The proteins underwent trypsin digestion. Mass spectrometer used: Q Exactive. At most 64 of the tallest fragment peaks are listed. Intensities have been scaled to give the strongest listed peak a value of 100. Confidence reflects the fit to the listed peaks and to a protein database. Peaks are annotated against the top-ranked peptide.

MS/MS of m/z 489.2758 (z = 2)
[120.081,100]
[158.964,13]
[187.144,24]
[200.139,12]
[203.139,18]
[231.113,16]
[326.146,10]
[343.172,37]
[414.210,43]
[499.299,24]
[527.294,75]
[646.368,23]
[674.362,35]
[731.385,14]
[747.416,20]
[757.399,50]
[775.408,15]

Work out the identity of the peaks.
ion	m/z
y2	203.139
b3	343.172
b4	414.210
b5	527.294
b6	674.362
b7	775.408
b3-NH3	326.146
b7-H2O	757.399
a5	499.299
a6	646.368
a7	747.416
imm(F)	120.081

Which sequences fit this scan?
1. RADAIFTLA (firm, 99%)